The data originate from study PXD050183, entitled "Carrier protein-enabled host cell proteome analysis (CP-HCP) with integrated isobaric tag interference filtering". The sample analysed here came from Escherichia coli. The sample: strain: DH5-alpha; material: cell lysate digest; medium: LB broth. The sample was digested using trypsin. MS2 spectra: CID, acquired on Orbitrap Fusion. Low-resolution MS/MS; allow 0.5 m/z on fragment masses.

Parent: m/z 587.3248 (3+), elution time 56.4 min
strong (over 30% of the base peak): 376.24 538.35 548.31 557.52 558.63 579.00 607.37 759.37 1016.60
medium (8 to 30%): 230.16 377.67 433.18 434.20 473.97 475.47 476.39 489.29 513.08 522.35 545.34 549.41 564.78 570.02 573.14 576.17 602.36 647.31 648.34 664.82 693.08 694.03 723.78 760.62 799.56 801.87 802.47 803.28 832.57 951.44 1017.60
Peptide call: [TMT6plex]-ATGWSAFYVDGK[TMT6plex]
Assignment confidence: 90%
Mods: a TMT 6/10/11-plex tag on the N-terminus and a TMT 6/10/11-plex tag on K12 | Monoisotopic mass: 1758.9347 Da | Error: +10.2 ppm | From protein: DNA topoisomerase 1 (topA, P06612) | Position in protein: 848-859 | Protein's organism: Escherichia coli | Observed mass: 1758.953 Da
Assignments:
557.52 → b8^2
376.24 → y1
548.31 → y3
433.18 → y2
693.08 → b11^2
647.31 → y4
803.28 → b6
664.82 → b10^2